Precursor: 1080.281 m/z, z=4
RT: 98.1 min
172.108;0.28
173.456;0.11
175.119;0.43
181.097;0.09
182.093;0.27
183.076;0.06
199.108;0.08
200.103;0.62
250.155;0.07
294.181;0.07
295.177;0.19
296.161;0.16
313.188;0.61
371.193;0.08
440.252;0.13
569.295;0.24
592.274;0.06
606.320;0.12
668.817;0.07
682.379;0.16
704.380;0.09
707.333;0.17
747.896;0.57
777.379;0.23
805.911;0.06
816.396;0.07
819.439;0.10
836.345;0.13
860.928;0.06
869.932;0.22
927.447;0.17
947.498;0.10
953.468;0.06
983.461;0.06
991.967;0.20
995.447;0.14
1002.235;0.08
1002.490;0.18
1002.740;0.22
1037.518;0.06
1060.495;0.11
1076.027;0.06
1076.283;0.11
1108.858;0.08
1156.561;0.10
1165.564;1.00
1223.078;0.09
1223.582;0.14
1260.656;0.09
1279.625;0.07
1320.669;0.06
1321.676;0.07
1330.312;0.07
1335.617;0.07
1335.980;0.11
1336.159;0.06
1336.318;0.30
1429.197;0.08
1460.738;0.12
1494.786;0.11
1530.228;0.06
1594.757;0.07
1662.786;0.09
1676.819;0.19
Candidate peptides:
* QAIPTIQEIHQSDADLLDPLHEDEDSPVPGLTHRYPDR | good
Mods: none
Elemental formula: C187H289N53O65
Protein: L-lysine 2,3-aminomutase (kamA, Q8RHX4)
Position in protein: 81-118
Taxon: Fusobacterium nucleatum
Residues whose order the peaks leave open: Q1-A2, P4-I9, H10-Q11, S12-D13, A14-D15, P19-L20, E24-D25, P27-V28, P29-D37
Peak annotations: 172.108: a2, 175.119: y1, 181.097: int(PT-18), 182.093: b2-18, 183.076: b2-17, 199.108: int(PT), 200.103: b2, 294.181: int(PVP), 295.177: b3-18, 296.161: b3-17, 313.188: b3, 371.193: int(IQE), 440.252: int(PTIQ), 569.295: int(PTIQE), 592.274: int(PLHED), 606.320: y10^2+, 682.379: int(PTIQEI), 704.380: y12^2+, 707.333: y18^3+, 747.896: y13^2+, 777.379: y20^3+, 860.928: y15-18^2+, 869.932: y15^2+, 927.447: y16^2+, 983.461: y17-17^2+, 991.967: y17^2+, 1002.235: y35^4+, 1002.490: y35^4+ isotope, 1002.740: y35^4+ 2nd isotope, 1060.495: y18^2+, 1076.027: precursor-17^4+, 1076.283: precursor-17^4+ isotope, 1108.858: y29^3+, 1156.561: y20-18^2+, 1165.564: y20^2+, 1223.078: y21^2+, 1223.582: y21^2+ isotope, 1279.625: y22^2+, 1335.980: y35^3+, 1336.159: y23^2+, 1336.318: y35^3+ isotope, 1429.197: y25^2+, 1494.786: y13, 1530.228: y27^2+, 1662.786: y29^2+

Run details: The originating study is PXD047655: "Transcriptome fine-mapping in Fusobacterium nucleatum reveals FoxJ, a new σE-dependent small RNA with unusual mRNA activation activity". Species sampled: Fusobacterium nucleatum subsp. nucleatum ATCC 23726. The sample: strain: ATCC 23726; material: cells; genome: NZ_CP028109.1. Enzyme used for proteolysis: trypsin. Spectra from Orbitrap Fusion, fragmentation method HCD.